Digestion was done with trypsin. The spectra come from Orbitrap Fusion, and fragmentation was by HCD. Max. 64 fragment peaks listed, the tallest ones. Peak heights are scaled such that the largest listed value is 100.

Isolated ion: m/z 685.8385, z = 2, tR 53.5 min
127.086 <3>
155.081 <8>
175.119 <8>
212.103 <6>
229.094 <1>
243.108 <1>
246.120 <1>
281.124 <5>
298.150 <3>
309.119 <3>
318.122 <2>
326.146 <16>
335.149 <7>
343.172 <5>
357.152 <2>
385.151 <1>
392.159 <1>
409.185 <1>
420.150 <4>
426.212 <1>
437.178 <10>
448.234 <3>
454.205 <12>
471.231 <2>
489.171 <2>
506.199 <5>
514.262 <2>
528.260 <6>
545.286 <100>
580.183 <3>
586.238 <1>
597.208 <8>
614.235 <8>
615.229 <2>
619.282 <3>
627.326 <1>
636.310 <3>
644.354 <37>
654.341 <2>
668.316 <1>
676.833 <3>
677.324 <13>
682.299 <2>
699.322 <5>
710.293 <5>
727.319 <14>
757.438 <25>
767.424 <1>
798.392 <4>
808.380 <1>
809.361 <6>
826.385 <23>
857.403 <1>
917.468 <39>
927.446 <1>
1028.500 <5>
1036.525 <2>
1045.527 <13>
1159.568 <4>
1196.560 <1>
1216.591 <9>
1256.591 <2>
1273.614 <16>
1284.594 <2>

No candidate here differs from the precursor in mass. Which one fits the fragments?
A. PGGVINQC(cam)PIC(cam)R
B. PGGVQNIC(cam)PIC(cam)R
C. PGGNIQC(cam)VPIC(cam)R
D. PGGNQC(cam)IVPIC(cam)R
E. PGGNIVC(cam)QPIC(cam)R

Result: D, PGGNQC(cam)IVPIC(cam)R.

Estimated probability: 0.99
Ion assignments:
127.09  a2
155.08  b2
175.12  y1
212.10  b3
229.09  internal GGN
243.11  internal NQ
298.15  a4
309.12  b4-NH3
318.12  y2-NH3
326.15  b4
335.15  y2
357.15  internal GGNQ
426.21  a5
437.18  b5-NH3
448.23  y3
454.21  b5
528.26  y4-NH3
545.29  y4
586.24  a6
597.21  b6-NH3
614.24  b6
627.33  y5-NH3
644.35  y5
676.83  parent-H2O^2
677.32  parent-NH3^2
699.32  a7
710.29  b7-NH3
727.32  b7
757.44  y6
798.39  a8
808.38  b8-H2O
809.36  b8-NH3
826.39  b8
917.47  y7
1028.50  y8-NH3
1036.53  b10
1045.53  y8
1159.57  y9
1196.56  b11
1216.59  y10
1256.59  y11-NH3
1273.61  y11